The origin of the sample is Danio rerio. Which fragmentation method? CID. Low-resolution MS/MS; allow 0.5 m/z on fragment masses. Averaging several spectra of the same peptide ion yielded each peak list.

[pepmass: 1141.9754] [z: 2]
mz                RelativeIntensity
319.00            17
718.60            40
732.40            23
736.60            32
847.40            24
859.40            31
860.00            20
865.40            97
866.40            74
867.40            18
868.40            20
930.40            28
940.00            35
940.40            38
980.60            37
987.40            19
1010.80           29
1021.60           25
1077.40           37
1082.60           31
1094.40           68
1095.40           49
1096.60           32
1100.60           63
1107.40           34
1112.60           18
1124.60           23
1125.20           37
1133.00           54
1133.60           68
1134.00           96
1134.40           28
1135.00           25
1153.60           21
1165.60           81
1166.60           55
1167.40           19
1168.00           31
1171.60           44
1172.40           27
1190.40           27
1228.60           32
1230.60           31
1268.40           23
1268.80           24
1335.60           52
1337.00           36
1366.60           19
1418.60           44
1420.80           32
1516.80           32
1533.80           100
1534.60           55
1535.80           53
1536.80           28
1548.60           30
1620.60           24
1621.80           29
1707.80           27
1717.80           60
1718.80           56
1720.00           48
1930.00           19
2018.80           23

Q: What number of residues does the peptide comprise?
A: The peptide is 22 residues long.

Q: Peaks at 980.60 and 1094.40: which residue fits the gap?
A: Peak-to-peak difference 113.80; matches asparagine (N), residue mass 114.04.

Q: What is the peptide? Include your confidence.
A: SGTC[Carbamidomethyl]C[Carbamidomethyl]PSPTGLANDEC[Carbamidomethyl]GSISGR
Confidence in the match: 99%

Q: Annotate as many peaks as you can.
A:
ion	m/z
y3	319.00
b7-H2O	732.40
b8 or y8-H2O	847.40
y17^2+	859.40
y8	865.40
b9-H2O	930.40
y9	980.60
b10-H2O	987.40
y10-NH3	1077.40
y10	1094.40
y10 isotope	1095.40
p-H2O^2+	1133.00
y11	1165.60
y11 isotope	1166.60
y13	1335.60
b14	1418.60
y15	1533.80
y16	1620.60
b16	1707.80
y17	1717.80
y17 isotope	1718.80

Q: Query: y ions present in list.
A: y3, y8, y9, y10, y11, y13, y15, y16 and y17.

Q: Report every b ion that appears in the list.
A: b14 and b16.

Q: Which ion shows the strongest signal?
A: You are looking at y15 at m/z 1533.80, which corresponds to the last 15 residues (PTGLANDECGSISGR), charge 1+.